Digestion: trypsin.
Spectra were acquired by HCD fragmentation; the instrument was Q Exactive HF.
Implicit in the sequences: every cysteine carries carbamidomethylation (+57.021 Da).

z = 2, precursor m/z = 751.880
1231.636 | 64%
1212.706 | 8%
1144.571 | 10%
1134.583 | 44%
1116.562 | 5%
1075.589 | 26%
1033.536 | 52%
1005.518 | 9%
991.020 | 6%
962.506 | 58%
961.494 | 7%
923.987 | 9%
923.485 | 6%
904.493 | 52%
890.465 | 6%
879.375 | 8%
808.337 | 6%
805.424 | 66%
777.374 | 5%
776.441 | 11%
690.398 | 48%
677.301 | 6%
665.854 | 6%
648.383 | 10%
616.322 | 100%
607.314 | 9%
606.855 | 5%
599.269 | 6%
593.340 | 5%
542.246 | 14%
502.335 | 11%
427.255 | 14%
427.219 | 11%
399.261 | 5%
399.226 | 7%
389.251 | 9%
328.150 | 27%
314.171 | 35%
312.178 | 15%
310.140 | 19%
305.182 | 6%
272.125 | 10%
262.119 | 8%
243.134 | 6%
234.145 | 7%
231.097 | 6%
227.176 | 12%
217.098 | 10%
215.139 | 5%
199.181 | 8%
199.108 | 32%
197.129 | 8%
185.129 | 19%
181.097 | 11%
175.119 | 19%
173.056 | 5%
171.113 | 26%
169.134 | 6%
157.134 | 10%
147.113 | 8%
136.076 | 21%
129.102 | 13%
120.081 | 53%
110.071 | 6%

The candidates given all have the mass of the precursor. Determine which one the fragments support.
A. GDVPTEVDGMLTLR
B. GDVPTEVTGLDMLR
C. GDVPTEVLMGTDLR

The answer is A. Matched b and y ion counts: 14 for A, 11 for B and 11 for C.

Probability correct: 0.99
What each peak is: y11^2 (616.322) | y7 (805.424) | y11 (1231.636) | y8 (904.493) | y9 (1033.536) | y6 (690.398) | y10 (1134.583) | int PT (199.108) | int PTE (328.150) | int PT-28 (171.113) | int PTE-18 (310.140) | y1 (175.119) | int PTEVD (542.246) | y4 (502.335) | int VPTE (427.219) | int PT-18 (181.097) | b3 (272.125) | y3 (389.251) | y11-18^2 (607.314) | int VP (197.129) | b6 (599.269) | y12^2 (665.854) | int TE (231.097) | int VP-28 (169.134) | b2 (173.056) | int LT (215.139)